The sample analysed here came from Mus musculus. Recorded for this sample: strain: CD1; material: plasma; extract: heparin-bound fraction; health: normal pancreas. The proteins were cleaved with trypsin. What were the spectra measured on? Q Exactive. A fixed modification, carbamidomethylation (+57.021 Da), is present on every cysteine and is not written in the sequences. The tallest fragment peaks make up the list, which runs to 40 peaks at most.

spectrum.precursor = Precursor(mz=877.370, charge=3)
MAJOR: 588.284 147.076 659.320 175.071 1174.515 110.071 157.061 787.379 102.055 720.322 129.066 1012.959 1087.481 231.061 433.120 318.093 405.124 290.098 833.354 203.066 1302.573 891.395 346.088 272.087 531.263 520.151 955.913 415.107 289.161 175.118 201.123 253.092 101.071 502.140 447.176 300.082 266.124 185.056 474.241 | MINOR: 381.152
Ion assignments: 175.118 y1 +R, 289.161 y3 +GG, 474.241 y5 +GQ, 531.263 y6 +G, 588.284 y7 +G, 659.320 y8 +A, 787.379 y9 +Q, 1087.481 y12 +GNE, 1174.515 y13 +S, 1302.573 y14 +Q, 720.322 y15 2+ +H, 891.395 y18 2+ +VQD, 955.913 y19 2+ +E, 175.071 b2 +SS, 290.098 b3 +D, 405.124 b4 +D, 520.151 b5 +D, 833.354 y17-NH3 2+, 157.061 b2-H2O, 272.087 b3-H2O, 502.140 b5-H2O, 147.076 a2, 129.066 AG internal, 185.056 SD-H2O internal, 201.123 SL internal, 203.066 SD internal, 231.061 DD internal, 253.092 DH internal, 266.124 HQ internal, 300.082 SDD-H2O internal, 318.093 SDD internal, 346.088 DDD internal, 381.152 QDH internal, 433.120 SDDD internal, 101.071 imm(Q), 102.055 imm(E), 110.071 imm(H)
Peptide call: SSDDDSLEVQDHQSGNEQAGGGQGGR
Probability correct: 99%
Also possible: none found
Modifications: none; Chemical formula: C100H156N36O48; Theoretical neutral mass: 2629.0873 Da; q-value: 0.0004; Species: Mus musculus